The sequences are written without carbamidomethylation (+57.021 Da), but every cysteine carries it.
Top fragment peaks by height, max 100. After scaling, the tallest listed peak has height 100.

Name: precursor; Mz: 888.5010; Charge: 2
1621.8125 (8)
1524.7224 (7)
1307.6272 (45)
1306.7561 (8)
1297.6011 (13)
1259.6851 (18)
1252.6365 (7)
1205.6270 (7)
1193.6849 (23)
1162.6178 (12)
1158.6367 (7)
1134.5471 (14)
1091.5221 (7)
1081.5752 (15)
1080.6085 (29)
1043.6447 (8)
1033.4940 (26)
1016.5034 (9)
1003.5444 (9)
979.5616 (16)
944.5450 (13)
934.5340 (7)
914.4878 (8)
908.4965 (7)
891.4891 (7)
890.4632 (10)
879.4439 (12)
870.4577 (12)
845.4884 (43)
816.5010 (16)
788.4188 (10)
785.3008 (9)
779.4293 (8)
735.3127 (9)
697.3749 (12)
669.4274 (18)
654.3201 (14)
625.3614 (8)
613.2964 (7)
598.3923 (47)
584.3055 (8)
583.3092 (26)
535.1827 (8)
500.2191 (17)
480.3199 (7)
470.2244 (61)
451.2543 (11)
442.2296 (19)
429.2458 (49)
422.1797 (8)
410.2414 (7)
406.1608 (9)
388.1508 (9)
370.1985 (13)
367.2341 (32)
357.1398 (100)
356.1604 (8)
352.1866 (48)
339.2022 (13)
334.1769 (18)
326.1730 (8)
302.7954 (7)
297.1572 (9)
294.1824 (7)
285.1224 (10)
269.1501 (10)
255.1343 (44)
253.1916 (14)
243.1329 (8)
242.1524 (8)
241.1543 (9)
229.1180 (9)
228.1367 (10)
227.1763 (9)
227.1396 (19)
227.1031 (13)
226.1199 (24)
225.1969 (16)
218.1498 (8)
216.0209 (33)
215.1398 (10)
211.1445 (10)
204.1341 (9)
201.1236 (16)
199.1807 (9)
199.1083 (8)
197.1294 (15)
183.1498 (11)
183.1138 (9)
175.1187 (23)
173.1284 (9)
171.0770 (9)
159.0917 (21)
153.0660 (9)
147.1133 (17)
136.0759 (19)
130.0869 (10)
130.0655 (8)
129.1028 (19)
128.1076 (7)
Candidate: [+42.0106]-AGADIIITYFAPQLLK - 0.85; another sequence or form - 0.15
Chemical formula: C85H134N18O23
Theoretical neutral mass: 1774.9869 Da
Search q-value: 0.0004
Organism: Mus musculus
Order not shown by the fragments: A1-G2, A3-D4, P12-L15
Assignments: 129.1028 (y_1-H2O); 130.0869 (y_1-NH3); 136.0759 (Imm-Y); 147.1133 (y_1); 153.0660 (b_2-H2O); 171.0770 (b_2); 297.1572 (int. APQ); 339.2022 (int. PQL); 357.1398 (b_4); 410.2414 (int. APQL); 442.2296 (a_5); 470.2244 (b_5); 583.3092 (b_6); 598.3923 (y_5); 669.4274 (y_6); 779.4293 (b_8-H2O); 816.5010 (y_7); 979.5616 (y_8); 1080.6085 (y_9); 1193.6849 (y_10)

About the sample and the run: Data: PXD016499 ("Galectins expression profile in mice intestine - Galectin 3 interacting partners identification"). Sample: Mus musculus. Experimental condition: strain: C57BL/6; material: jejunum enterocytes. Digestion: trypsin. Which fragmentation method? HCD.